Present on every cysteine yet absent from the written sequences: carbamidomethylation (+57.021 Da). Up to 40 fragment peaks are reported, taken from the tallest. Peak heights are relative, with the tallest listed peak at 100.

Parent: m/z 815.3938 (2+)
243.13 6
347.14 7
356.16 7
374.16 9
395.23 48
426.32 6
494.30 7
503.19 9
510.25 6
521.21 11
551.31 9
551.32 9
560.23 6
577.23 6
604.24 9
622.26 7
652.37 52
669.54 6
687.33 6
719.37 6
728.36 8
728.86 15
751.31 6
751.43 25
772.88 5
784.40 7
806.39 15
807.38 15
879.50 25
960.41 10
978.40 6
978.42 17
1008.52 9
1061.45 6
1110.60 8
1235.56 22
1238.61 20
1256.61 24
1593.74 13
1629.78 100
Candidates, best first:
* SSQAM[Oxidation]TEQVTGVFTK, confident
Formula: C68H112N18O26S; Calculated mass: 1628.7716 Da; Error: +0.9 ppm; Protein match: Signal recognition particle receptor FtsY (ftsY, A0A0H3CEE0); Protein's organism: Caulobacter vibrioides; Residues whose order the peaks leave open: Q3-A4, F13-K15
Peaks accounted for: 347.14 (internal-QAM[Oxidation]) | 356.16 (b4-H2O) | 374.16 (b4) | 395.23 (y3) | 494.30 (y4) | 503.19 (b5-H2O) | 521.21 (b5) | 551.32 (y5) | 604.24 (b6-H2O) | 622.26 (b6) | 652.37 (y6) | 728.36 (y13++) | 751.43 (y7) | 806.39 (parent-H2O++) | 879.50 (y8) | 960.41 (b9-H2O) | 978.42 (b9) | 1008.52 (y9) | 1061.45 (b10-H2O) | 1235.56 (b12) | 1238.61 (y11-H2O) | 1256.61 (y11) | 1629.78 (parent)

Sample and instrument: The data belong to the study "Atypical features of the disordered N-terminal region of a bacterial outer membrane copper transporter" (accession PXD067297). The sample under study is from Caulobacter vibrioides NA1000. The sample: strain: NA1000; medium: PYE. For digestion, trypsin was used. Instrument | timsTOF Pro.